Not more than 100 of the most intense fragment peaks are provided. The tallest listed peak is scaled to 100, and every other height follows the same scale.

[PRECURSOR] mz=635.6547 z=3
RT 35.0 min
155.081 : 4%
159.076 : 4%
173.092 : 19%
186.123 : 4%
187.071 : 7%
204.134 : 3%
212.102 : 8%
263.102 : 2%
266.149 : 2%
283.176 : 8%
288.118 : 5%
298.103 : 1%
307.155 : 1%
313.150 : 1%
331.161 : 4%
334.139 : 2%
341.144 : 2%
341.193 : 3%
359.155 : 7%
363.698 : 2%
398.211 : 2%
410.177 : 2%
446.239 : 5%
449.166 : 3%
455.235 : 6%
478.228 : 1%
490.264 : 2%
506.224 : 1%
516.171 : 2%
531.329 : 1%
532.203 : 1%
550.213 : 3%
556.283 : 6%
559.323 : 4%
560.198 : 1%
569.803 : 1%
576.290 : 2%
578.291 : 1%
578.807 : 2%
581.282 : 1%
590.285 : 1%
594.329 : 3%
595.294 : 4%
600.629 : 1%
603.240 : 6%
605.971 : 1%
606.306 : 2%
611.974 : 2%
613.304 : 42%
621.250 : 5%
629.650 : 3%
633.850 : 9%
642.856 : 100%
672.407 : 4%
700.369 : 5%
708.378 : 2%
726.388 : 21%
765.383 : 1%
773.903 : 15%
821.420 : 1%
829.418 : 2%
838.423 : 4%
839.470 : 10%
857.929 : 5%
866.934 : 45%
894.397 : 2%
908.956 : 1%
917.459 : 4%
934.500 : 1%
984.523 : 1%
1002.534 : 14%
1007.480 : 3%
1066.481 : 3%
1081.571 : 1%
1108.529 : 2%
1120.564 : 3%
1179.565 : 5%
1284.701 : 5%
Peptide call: ATGEFDPK[Carbamidomethyl]YLIGTGGHGK
Probability: 0.90
Monoisotopic mass: 1903.9428 Da
Precursor mass error: -0.3 ppm
Backbone bonds with an ion: 16 of 17
Measured neutral mass: 1903.942 Da
Residues the ladder does not order: G17-K18
Ions assigned: {"y2": 204.134, "y3": 341.193, "y4": 398.211, "y5": 455.235, "y6": 556.283, "y7": 613.304, "y7++": 307.155, "y8": 726.388, "y8++": 363.698, "y9": 839.470, "y10": 1002.534, "y11++": 594.329, "y12": 1284.701, "y12++": 642.856, "y13++": 700.369, "y14++": 773.903, "y15++": 838.423, "y16++": 866.934, "y16+++": 578.291, "y17++": 917.459, "y17+++": 611.974, "b2": 173.092, "b4": 359.155, "b5": 506.224, "b6": 621.250, "b9": 1066.481, "b10": 1179.565, "b10++": 590.285, "y2-H2O": 186.123, "y7-H2O": 595.294, "y8-H2O": 708.378, "y10-H2O": 984.523, "y12-H2O++": 633.850, "y14-NH3++": 765.383, "y15-H2O++": 829.418, "y16-H2O++": 857.929, "b2-H2O": 155.081, "b3-H2O": 212.102, "b4-H2O": 341.144, "b6-H2O": 603.240, "b10-H2O++": 581.282, "a4": 331.161, "a5": 478.228, "prec-H2O+++": 629.650, "internal TG": 159.076, "internal GE": 187.071, "internal FD": 263.102, "internal PK[Carbamidomethyl]": 283.176, "internal TGE": 288.118, "internal GEF": 334.139, "internal PK[Carbamidomethyl]Y": 446.239, "internal GEFD": 449.166, "internal PK[Carbamidomethyl]YL": 559.323, "internal PK[Carbamidomethyl]YLI": 672.407}

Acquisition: Sample origin: Arabidopsis thaliana. Enzyme: trypsin. Instrument: Orbitrap Fusion Lumos; fragmentation: HCD.